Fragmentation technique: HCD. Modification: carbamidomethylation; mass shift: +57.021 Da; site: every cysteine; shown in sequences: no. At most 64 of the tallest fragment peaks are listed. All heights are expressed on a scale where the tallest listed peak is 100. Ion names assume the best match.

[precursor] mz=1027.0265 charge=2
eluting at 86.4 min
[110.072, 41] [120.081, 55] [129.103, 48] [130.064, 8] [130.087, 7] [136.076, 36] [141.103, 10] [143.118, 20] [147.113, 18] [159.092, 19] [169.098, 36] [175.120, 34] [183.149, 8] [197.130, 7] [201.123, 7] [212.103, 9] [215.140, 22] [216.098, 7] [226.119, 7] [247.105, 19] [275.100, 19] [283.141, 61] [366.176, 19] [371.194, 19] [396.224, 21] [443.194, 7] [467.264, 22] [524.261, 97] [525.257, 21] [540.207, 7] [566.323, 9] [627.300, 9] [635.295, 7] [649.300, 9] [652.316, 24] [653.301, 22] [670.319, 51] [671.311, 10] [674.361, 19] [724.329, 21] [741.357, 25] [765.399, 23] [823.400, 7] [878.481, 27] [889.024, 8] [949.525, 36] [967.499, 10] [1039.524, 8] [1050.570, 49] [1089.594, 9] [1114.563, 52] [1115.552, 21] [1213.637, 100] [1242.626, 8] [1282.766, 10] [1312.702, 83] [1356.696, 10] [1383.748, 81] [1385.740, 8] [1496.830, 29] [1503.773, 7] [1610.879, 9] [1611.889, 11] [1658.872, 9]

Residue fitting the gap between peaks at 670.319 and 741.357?
The two peaks differ by 71.038; this matches alanine (A), residue mass 71.037.

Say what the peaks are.
y1 +R 175.120, y4 +PHD 524.261, y5 +Q 652.316, y6 +L 765.399, y7 +L 878.481, y8 +A 949.525, y9 +T 1050.570, y10 +Y 1213.637, y11 +V 1312.702, y12 +A 1383.748, y13 +L 1496.830, y14 +N 1610.879, b3 +[+43.0058]-SGS 275.100, b5 +PA 443.194, b7 +NL 670.319, b8 +A 741.357, y5-NH3 635.295, b6-NH3 540.207, b7-NH3 653.301, b8-NH3 724.329, b9-NH3 823.400, a3 247.105, int PA-CO 141.103, int PA 169.098, int QP 226.119, int PAN 283.141, int PANL 396.224, int PANLA 467.264, imm(H) 110.072, imm(Y) 136.076, y14 isotope 1611.889

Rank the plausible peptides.
[+43.0058]-SGSPANLAVYTALLQPHDR (secure)

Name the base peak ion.
m/z: 1213.637 | Ion: y10 | Description: the last 10 residues (YTALLQPHDR), charge 1+

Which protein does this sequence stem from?
Serine hydroxymethyltransferase, mitochondrial (SHMT2, P34897), residues 142 to 160.